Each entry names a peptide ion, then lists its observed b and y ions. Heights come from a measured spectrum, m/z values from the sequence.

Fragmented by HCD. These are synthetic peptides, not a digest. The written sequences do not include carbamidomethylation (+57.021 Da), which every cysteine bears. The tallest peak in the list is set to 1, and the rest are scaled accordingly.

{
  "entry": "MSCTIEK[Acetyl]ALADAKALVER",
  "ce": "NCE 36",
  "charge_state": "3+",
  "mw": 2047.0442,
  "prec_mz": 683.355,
  "mz_values": [175.119,219.080,294.179,304.162,358.227,379.110,393.745,403.230,451.259,480.158,486.777,516.314,543.319,578.838,587.351,663.891,715.446,722.285,728.412,784.954,786.483,835.478,901.510,915.493,959.009,972.547,1085.631,1156.668,1326.774,1455.817],
  "intensity_values": [0.330,0.280,0.110,0.130,0.060,0.040,0.130,0.220,0.030,0.030,0.110,0.230,0.170,0.210,0.640,0.260,0.310,0.020,0.310,0.180,0.740,0.110,0.710,0.030,0.020,1.000,0.760,0.750,0.240,0.210],
  "ion": ["y1","b2","y5(2+)","y2","y6(2+)","b3","y7(2+)","y3","y8(2+)","b4","y9(2+)","y4","y10(2+)","y11(2+)","y5","y12(2+)","y6","b6","y13(2+)","y14(2+)","y7","y15(2+)","y8","y16(2+)","y17(2+)","y9","y10","y11","y12","y13"]
}

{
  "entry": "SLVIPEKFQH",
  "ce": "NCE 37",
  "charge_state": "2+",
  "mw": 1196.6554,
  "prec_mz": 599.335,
  "mz_values": [156.077,201.123,284.135,300.192,393.201,431.204,449.743,559.299,688.341,785.394,898.478,997.547],
  "intensity_values": [0.630,1.000,0.060,0.470,0.200,0.150,0.020,0.140,0.050,0.580,0.080,0.020],
  "ion": ["y1","b2","y2","b3","y6(2+)","y3","y7(2+)","y4","y5","y6","y7","y8"]
}

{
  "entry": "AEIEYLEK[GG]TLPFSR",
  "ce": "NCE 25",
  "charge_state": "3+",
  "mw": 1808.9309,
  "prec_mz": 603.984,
  "mz_values": [175.119,201.087,253.640,262.151,310.182,314.171,409.219,443.214,481.775,506.272,545.774,546.296,596.298,602.838,606.277,619.356,684.370,719.361,720.404,748.891,805.433,848.404,869.954,962.542,1091.584,1191.589],
  "intensity_values": [0.010,0.240,0.140,0.010,0.020,0.060,0.030,0.060,0.050,1.000,0.010,0.040,0.030,0.060,0.050,0.080,0.100,0.040,0.110,0.090,0.180,0.030,0.010,0.020,0.020,0.030],
  "ion": ["y1","b2","y4(2+)","y2","y5(2+)","b3","y3","b4","y7(2+)","y4","b8(2+)","y8(2+)","b9(2+)","y9(2+)","b5","y5","y10(2+)","b6","y6","y11(2+)","y12(2+)","b7","y13(2+)","y7","y8","b9"]
}

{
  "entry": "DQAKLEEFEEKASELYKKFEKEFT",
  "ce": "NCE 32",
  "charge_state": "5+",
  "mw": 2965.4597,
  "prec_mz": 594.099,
  "mz_values": [120.066,244.093,267.134,315.130,343.179,396.177,400.695,407.701,443.225,444.911,464.742,481.235,516.936,524.271,528.790,540.615,556.309,583.314,610.322,626.328,653.314,666.864,669.342,674.325,680.337,685.352,718.365,731.385,761.379,774.901,800.383,804.393,810.419,814.394,817.881,842.088,874.467,928.477,938.988,961.463,1003.509,1056.572,1077.044,1141.565],
  "intensity_values": [0.460,1.000,0.360,0.160,0.050,0.020,0.020,0.060,0.070,0.070,0.180,0.020,0.020,0.120,0.150,0.050,0.100,0.100,0.190,0.170,0.090,0.190,0.240,0.020,0.090,0.150,0.510,0.060,0.190,0.180,0.190,0.140,0.300,0.140,0.030,0.350,0.100,0.130,0.070,0.030,0.040,0.030,0.020,0.020],
  "ion": ["y1","b2","y2","b3","b6(2+)","y3","y6(2+)","b7(2+)","b4","y10(3+)","y7(2+)","b8(2+)","y12(3+)","y4","y8(2+)","y13(3+)","b5","y14(3+)","y9(2+)","y15(3+)","y5","y10(2+)","y16(3+)","b11(2+)","b17(3+)","b6","y17(3+)","y11(2+)","y18(3+)","y12(2+)","y6","y19(3+)","y13(2+)","b7","b14(2+)","y20(3+)","y14(2+)","y7","y15(2+)","b8","y16(2+)","y8","y17(2+)","y18(2+)"]
}

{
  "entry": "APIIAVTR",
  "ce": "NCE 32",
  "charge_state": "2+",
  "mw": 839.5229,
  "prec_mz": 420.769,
  "mz_values": [169.097,175.119,276.167,282.181,375.235,385.250,395.265,446.272,559.356,672.440,769.493],
  "intensity_values": [0.270,0.070,0.020,0.100,0.080,0.150,0.030,0.490,1.000,0.540,0.070],
  "ion": ["b2","y1","y2","b3","y3","y7(2+)","b4","y4","y5","y6","y7"]
}

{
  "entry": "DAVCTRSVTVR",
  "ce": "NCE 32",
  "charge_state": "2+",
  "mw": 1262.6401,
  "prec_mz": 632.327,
  "mz_values": [175.119,187.071,274.187,286.140,375.235,409.746,474.303,489.761,561.336,574.814,703.319,790.351,889.420,990.467,1089.536],
  "intensity_values": [0.340,0.130,0.020,0.040,0.020,0.040,0.020,0.020,0.080,1.000,0.020,0.020,0.050,0.070,0.130],
  "ion": ["y1","b2","y2","b3","y3","y7(2+)","y4","y8(2+)","y5","y10(2+)","b6","b7","b8","b9","b10"]
}

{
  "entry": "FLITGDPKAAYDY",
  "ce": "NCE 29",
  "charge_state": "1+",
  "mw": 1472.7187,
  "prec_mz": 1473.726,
  "mz_values": [261.160,374.244,460.171,475.292,602.246,647.340,730.341,827.393,872.488,942.420,943.525,999.442,1014.562,1100.490,1177.625,1213.573,1292.652],
  "intensity_values": [0.070,0.040,0.010,0.020,0.020,0.090,0.030,1.000,0.030,0.020,0.180,0.030,0.160,0.050,0.070,0.020,0.110],
  "ion": ["b2","b3","y3","b4","y5","b6","y6","y7","b8","y8","b9","y9","b10","y10","b11","y11","b12"]
}